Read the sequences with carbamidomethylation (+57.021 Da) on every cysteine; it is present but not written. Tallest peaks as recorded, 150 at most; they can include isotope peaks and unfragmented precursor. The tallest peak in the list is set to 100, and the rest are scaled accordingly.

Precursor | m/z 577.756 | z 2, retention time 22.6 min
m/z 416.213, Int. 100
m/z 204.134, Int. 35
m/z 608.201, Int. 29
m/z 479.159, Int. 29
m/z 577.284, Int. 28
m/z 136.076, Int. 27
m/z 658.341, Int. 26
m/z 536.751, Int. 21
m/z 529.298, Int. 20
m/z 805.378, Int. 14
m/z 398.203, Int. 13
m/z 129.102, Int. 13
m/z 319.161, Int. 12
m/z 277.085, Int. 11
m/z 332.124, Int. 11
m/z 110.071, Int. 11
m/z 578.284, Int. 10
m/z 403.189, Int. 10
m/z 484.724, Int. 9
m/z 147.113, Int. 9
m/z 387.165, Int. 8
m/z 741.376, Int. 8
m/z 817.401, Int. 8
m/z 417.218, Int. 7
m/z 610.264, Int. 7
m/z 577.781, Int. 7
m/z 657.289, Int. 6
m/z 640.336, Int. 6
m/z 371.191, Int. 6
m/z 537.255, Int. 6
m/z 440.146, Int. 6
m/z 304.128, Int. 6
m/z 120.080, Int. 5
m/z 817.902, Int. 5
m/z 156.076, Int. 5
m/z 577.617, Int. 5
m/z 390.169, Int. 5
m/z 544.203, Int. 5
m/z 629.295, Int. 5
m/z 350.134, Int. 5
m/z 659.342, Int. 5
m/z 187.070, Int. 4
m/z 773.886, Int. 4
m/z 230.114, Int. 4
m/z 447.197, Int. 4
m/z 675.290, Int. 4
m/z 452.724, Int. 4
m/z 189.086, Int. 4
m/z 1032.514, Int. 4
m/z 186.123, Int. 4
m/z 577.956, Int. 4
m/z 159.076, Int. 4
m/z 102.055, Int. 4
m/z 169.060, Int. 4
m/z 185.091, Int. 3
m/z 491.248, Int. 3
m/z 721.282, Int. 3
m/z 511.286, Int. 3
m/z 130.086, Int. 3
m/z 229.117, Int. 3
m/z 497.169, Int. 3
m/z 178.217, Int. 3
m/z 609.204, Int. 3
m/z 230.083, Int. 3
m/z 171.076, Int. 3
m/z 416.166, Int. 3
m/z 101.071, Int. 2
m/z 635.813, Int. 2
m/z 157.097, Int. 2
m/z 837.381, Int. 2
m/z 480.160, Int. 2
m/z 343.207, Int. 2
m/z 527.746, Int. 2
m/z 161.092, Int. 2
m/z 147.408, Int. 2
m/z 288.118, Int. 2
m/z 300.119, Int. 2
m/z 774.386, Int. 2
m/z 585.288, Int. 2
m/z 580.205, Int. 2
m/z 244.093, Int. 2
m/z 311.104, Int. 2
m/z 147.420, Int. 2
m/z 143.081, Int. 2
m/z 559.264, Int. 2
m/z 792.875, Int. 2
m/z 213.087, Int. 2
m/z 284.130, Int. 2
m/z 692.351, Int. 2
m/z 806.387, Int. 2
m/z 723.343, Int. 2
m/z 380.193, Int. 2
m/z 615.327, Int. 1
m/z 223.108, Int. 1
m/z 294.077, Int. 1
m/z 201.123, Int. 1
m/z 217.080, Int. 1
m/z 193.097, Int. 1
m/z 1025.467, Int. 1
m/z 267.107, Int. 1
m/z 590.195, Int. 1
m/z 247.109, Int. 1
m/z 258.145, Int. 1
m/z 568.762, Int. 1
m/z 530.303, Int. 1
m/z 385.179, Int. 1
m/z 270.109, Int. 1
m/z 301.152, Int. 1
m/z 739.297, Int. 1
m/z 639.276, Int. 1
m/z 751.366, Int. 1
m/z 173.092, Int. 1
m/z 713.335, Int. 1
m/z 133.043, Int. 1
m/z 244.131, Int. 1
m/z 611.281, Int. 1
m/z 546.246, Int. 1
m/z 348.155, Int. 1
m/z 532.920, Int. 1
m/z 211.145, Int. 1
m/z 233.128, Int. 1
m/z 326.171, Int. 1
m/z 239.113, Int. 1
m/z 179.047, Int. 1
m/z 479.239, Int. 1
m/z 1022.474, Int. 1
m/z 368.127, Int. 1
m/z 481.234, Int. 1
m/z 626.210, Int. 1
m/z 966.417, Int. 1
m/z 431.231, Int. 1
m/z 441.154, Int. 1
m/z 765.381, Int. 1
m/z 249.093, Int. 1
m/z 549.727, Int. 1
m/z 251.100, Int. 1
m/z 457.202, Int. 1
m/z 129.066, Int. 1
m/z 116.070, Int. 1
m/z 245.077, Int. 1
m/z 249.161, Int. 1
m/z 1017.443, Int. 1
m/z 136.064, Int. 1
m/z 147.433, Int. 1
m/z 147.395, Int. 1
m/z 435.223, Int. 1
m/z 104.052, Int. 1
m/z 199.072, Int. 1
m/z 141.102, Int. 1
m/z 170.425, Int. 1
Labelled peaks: {"102.055": "a1", "104.052": "Imm-M", "129.102": "y1-H2O", "130.086": "y1-NH3", "136.076": "Imm-Y", "147.113": "y1", "159.076": "a2", "169.060": "b2-H2O", "185.091": "internal-PD-CO", "186.123": "y2-H2O", "187.070": "b2", "204.134": "y2", "211.145": "internal-LP", "213.087": "internal-PD", "249.093": "internal-M[Oxidation]E-CO", "270.109": "internal-PDG", "277.085": "internal-M[Oxidation]E", "301.152": "y3-H2O", "311.104": "internal-YM[Oxidation]", "319.161": "y3", "326.171": "internal-LPD", "332.124": "b3-H2O", "350.134": "b3", "368.127": "internal-GYM[Oxidation]", "371.191": "y7-CH4SO 2+", "390.169": "internal-M[Oxidation]EL", "398.203": "y4-H2O", "403.189": "y7 2+", "416.213": "y4", "417.218": "y4 M+1", "440.146": "internal-YM[Oxidation]E", "441.154": "internal-YM[Oxidation]E M+1", "452.724": "y8-CH4SO 2+", "479.159": "b4-H2O", "480.160": "b4-H2O M+1", "484.724": "y8 2+", "497.169": "b4", "511.286": "y5-H2O", "529.298": "y5", "530.303": "y5 M+1", "608.201": "b5-H2O", "609.204": "b5-H2O M+1", "626.210": "b5", "640.336": "y6-H2O", "658.341": "y6", "659.342": "y6 M+1", "675.290": "b6-CH4SO", "721.282": "b6-H2O", "739.297": "b6", "741.376": "y7-CH4SO", "805.378": "y7", "806.387": "y7 M+1", "1025.467": "y9"}
Proposed peptides:
#1 EGYM[Oxidation]ELPDGK: 99%
Modified residues: oxidation on M4
Chemical formula: C49H75N11O19S
Theoretical neutral mass: 1153.4961 Da
Precursor neutral mass: 1153.497 Da
Residues the ladder does not order: none

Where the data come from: Recorded for this sample: run type: standard; material: synthetic tryptic peptide pool. MS2 spectra: HCD, acquired on Orbitrap Fusion ETD. The sample consists of synthetic peptides.